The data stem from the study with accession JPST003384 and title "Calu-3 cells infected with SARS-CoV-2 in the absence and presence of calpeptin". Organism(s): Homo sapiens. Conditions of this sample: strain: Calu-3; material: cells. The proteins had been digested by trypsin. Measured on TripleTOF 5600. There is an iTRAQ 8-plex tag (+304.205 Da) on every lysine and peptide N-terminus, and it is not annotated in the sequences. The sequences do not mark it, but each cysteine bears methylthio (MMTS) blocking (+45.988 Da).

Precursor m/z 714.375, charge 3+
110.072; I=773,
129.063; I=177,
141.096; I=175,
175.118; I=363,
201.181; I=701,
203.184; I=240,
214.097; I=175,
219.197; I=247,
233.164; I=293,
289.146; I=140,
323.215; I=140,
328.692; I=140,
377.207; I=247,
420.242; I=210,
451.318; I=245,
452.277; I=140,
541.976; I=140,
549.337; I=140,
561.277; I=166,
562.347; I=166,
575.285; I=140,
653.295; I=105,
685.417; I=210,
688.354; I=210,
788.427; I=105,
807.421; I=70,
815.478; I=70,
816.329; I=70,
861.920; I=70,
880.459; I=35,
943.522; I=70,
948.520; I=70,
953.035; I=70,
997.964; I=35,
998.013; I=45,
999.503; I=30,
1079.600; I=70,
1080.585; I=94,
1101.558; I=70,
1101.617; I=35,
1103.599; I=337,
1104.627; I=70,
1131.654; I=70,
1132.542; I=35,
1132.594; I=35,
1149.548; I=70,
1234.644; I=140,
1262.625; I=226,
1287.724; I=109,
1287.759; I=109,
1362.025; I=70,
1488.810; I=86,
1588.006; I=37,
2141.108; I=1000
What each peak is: 2141.108 precursor; 175.118 y1; 1262.625 b8; 420.242 b1; 688.354 b9(2+); 328.692 b3-NH3(2+); 575.285 b7(2+); 1234.644 a8; 653.295 y5; 1488.810 b10; 1079.600 y9; 1149.548 b7; 1132.542 b7-NH3
Plausible peptides:
#1 DRPMEESLLLFEAMR (high, 98%)
Mods: only the fixed ones | Elemental formula: C86[13C]7H153N24[15N]O28S2 | Share of listed intensity explained: 31% | Backbone bonds with an ion: 7 of 14 | Protein: Glutamine--tRNA ligase (QARS1, P47897) | Protein positions: 377-391 | Measured neutral mass: 2140.103 Da | Residues the ladder does not order: R2-E6, F11-M14